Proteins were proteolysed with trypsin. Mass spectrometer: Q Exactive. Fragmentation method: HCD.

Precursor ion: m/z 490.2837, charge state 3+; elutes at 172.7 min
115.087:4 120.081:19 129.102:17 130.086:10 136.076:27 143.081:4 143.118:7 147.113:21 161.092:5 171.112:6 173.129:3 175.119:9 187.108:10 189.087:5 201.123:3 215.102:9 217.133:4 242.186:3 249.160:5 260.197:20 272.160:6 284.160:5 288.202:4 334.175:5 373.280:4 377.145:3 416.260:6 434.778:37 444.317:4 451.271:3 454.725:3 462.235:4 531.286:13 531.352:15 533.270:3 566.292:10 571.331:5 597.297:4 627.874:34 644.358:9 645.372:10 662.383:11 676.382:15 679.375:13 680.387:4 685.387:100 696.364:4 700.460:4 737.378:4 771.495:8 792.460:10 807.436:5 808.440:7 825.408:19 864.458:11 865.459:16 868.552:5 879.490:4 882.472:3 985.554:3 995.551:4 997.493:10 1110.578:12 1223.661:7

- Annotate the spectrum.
  y1-H2O 129.102, y1-NH3 130.086, y1 147.113, int. IS-CO 173.129, a2 187.108, int. IS 201.123, b2 215.102, y2-H2O 242.186, y2 260.197, int. ISA 272.160, y3 373.280, y4 444.317, y5 531.352, y10++ 571.331, y11++ 627.874, y12-H2O++ 676.382, y12++ 685.387, b6 696.364, b7 825.408, y9 985.554

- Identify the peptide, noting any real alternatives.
  VS(fo)IRPDEISAILK
Chance of being right: 90%